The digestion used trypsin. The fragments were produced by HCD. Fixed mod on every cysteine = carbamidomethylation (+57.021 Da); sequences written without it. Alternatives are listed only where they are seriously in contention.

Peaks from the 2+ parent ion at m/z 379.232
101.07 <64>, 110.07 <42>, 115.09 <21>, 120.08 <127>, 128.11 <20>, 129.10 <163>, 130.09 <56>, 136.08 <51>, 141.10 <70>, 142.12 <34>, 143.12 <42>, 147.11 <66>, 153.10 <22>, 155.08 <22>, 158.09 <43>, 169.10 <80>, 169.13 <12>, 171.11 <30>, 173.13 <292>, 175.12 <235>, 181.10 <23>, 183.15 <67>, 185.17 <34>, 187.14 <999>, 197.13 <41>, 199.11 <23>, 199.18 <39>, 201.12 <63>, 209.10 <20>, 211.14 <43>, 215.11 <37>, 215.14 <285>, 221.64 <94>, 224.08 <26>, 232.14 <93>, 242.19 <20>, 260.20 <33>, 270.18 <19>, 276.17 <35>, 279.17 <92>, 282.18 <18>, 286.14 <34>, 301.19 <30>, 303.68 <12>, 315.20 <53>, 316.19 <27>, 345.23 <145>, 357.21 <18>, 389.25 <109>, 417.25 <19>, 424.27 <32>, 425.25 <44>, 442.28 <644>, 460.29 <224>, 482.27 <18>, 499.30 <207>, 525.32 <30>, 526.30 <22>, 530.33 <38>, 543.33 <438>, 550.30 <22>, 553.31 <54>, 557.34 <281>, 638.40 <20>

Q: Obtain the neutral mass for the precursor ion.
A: The calculation (m/z − 1.00728) × 2 returns 756.449 Da.

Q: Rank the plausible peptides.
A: TLTPLGR, confident

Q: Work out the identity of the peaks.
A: 143.12 int LG-CO | 158.09 y1-NH3 | 171.11 int LG | 175.12 y1 | 181.10 int TP-H2O | 183.15 int PL-CO | 187.14 a2 | 197.13 b2-H2O | 199.11 int TP | 211.14 int PL | 215.11 y2-NH3 | 215.14 b2 | 221.64 y4++ | 232.14 y2 | 316.19 b3 | 345.23 y3 | 424.27 y4-H2O | 425.25 y4-NH3 | 442.28 y4 | 525.32 y5-H2O | 526.30 y5-NH3 | 543.33 y5 | 638.40 y6-H2O

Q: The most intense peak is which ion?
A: Assignment for m/z 187.14: a2, i.e. the first 2 residues (TL), charge 1+, minus CO.

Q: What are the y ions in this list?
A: y1, y2, y3, y4 and y5.

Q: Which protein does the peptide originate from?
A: Serine/threonine-protein phosphatase PGAM5, mitochondrial (PGAM5, Q96HS1, Homo sapiens), residues 119 to 125.